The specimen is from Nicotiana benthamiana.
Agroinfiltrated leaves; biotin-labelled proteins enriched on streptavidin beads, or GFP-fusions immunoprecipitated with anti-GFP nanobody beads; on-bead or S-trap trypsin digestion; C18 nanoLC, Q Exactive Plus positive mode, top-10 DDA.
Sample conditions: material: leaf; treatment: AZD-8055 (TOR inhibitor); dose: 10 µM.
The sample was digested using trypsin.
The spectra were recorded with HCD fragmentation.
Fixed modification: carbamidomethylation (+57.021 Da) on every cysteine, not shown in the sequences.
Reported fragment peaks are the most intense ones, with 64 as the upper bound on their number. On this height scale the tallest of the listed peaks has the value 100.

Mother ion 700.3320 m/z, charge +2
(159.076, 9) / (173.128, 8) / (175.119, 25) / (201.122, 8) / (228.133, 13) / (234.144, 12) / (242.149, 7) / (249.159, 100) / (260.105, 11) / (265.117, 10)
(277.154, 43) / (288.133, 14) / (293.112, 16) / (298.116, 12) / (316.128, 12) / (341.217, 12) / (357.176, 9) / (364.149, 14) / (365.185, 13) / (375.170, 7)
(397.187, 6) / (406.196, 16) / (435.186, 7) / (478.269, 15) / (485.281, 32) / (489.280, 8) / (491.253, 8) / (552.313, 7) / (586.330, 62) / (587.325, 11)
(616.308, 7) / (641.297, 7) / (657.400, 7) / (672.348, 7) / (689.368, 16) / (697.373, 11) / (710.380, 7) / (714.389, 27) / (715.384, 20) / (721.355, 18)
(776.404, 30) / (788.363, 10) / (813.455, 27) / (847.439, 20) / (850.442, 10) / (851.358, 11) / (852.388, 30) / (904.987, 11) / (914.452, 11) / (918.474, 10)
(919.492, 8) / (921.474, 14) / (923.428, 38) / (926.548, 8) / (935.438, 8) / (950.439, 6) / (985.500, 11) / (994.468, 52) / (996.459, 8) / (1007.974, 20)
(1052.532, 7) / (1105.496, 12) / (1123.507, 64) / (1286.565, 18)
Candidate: IYEAAMNELMSK, probability 99%
Calculated monoisotopic mass: 1398.6523 Da | Precursor error: -2.1 ppm | Matched intensity: 42% | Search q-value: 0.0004
Identified fragments:
234.144  y2
365.185  y3
478.269  y4
721.355  y6
852.388  y7
923.428  y8
994.468  y9
1123.507  y10
1286.565  y11
277.154  b2
406.196  b3
1105.496  y10-H2O
249.159  a2
357.176  int. NEL
364.149  int. YEA
435.186  int. YEAA